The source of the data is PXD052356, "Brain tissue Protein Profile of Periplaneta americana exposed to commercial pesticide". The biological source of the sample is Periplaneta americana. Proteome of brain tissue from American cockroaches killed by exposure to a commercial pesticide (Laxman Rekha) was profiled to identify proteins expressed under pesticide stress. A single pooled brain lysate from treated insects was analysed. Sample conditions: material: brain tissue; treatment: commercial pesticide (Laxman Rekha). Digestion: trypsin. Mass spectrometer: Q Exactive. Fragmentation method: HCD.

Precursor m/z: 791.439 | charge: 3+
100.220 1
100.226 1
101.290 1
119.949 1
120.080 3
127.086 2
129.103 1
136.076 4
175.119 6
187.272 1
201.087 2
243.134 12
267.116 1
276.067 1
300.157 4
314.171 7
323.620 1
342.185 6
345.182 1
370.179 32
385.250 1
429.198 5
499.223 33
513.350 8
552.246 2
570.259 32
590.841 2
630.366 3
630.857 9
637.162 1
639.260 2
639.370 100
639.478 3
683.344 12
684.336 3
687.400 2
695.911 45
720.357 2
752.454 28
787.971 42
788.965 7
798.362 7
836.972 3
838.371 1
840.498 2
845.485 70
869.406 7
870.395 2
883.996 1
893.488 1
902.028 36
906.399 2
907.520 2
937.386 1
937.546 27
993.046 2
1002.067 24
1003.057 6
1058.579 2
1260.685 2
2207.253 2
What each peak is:
- 175.119: y1
- 201.087: internal EA
- 243.134: internal IE
- 300.157: internal ALD
- 314.171: internal IEA
- 342.185: a3
- 370.179: b3
- 429.198: internal EALD
- 499.223: b4
- 513.350: y4
- 552.246: b5-H2O
- 570.259: b5
- 590.841: y10 2+
- 630.366: y11-H2O 2+
- 630.857: y11-NH3 2+
- 639.370: y11 2+
- 683.344: b6
- 687.400: y12-NH3 2+
- 695.911: y12 2+
- 752.454: y13 2+
- 787.971: y14 2+
- 798.362: b7
- 836.972: y15-NH3 2+
- 840.498: y7
- 845.485: y15 2+
- 869.406: b8
- 902.028: y16 2+
- 937.546: y17 2+
- 1002.067: y18 2+
Putative peptide: C[+39.9949]LIEALDAILPPSRPTEKPLR
Match confidence: 70%
Precursor neutral mass: 2371.295 Da